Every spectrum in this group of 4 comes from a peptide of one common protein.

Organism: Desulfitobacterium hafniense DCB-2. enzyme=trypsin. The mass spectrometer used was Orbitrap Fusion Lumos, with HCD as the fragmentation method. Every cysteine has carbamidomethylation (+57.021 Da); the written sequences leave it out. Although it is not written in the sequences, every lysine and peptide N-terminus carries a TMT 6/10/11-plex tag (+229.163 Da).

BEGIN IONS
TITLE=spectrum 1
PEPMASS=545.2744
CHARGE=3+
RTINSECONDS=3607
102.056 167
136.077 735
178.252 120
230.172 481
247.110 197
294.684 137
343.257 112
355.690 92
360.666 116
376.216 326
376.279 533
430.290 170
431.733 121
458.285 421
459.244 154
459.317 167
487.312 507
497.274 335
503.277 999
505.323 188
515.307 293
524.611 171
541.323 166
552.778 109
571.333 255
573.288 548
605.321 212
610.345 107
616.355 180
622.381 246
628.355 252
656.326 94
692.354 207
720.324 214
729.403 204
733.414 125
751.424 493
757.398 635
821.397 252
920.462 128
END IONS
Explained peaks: 102.056 (Imm-E), 136.077 (Imm-Y), 230.172 (whole tag), 376.279 (y1), 459.244 (b2), 573.288 (b3), 720.324 (b4), 751.424 (y4-CH4SO)
Top hit: DNNM[+15.9949]VEYM[+15.9949]K
How sure: firm, 99%

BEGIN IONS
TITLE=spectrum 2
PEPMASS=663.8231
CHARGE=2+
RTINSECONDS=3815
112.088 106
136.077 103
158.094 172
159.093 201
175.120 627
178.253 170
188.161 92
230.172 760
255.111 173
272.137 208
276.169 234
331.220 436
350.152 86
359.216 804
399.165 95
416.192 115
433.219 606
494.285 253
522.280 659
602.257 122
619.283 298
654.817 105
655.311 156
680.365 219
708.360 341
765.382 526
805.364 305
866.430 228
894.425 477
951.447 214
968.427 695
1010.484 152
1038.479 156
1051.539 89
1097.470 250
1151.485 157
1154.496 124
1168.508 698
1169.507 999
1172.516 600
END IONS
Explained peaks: 112.088 (Imm-R-NH3), 136.077 (Imm-Y), 158.094 (y1-NH3), 159.093 (Imm-W), 175.120 (y1), 230.172 (whole tag), 272.137 (y2-NH3), 331.220 (a1), 350.152 (YW internal), 359.216 (b1), 416.192 (y4-NH3), 433.219 (y4), 494.285 (a2), 522.280 (b2), 602.257 (y6-NH3), 619.283 (y6), 654.817 (prec-H2O++), 655.311 (prec-NH3++), 680.365 (a3), 708.360 (b3), 765.382 (b4), 805.364 (y7), 866.430 (a5), 894.425 (b5), 951.447 (b6), 968.427 (y8), 1010.484 (a7), 1038.479 (b7)
Top hit: EYWGEGSNR
How sure: firm, 99%

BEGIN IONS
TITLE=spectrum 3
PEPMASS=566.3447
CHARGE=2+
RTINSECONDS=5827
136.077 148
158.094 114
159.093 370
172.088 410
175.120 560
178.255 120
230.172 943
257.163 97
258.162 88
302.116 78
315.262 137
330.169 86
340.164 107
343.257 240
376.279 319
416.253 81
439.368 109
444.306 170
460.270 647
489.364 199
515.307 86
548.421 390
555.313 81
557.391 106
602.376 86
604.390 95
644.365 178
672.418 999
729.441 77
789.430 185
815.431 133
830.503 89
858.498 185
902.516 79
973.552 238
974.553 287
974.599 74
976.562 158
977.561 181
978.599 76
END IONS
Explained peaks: 158.094 (y1-NH3), 159.093 (Imm-W), 175.120 (y1), 230.172 (whole tag), 257.163 (y2-NH3), 302.116 (DW internal), 315.262 (a1), 330.169 (TID internal), 343.257 (b1), 444.306 (b2), 460.270 (y3), 557.391 (b3), 672.418 (b4), 789.430 (y6), 830.503 (a5), 858.498 (b5)
Top hit: ITIDWVR
How sure: firm, 99%

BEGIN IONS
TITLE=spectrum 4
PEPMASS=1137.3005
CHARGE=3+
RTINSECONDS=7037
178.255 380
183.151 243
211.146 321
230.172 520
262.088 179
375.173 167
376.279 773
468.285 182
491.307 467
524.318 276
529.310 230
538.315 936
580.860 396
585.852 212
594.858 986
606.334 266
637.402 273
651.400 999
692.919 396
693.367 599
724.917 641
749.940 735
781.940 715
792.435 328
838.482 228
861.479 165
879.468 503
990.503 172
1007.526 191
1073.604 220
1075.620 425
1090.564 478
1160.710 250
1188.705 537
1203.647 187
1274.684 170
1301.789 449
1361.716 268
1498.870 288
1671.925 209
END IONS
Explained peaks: 183.151 (IP-CO internal), 211.146 (IP internal), 230.172 (whole tag), 262.088 (M[+15.9949]N internal), 375.173 (IM[+15.9949]N internal), 376.279 (y1), 468.285 (PLVSA internal), 491.307 (y2), 529.310 (b6-H2O++), 538.315 (b6++), 585.852 (b7-H2O++), 594.858 (b7++), 606.334 (y3), 651.400 (b8++), 693.367 (y4), 724.917 (b9++), 781.940 (b10++), 792.435 (y5), 838.482 (b11++), 879.468 (y6), 990.503 (y7-NH3), 1007.526 (y7), 1075.620 (b6), 1090.564 (y8-CH4SO), 1160.710 (a7), 1188.705 (b7), 1203.647 (y9-CH4SO), 1274.684 (y10-CH4SO), 1301.789 (b8), 1361.716 (y11-CH4SO), 1498.870 (b10-CH4SO)
Top hit: KGEQSSIIM[+15.9949]NIPLVSAIM[+15.9949]QSVSDDK
How sure: firm, 99%

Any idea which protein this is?
IMP dehydrogenase (Dhaf_3214, B8G1I1).

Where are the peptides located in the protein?
KGEQSSIIMNIPLVSAIMQSVSDDK (42-66), ITIDWVR (272-278), EYWGEGSNR (404-412), DNNMVEYMK (495-503).

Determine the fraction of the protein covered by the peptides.
Of the 503 residues in the protein, the peptides cover 50, or 10%.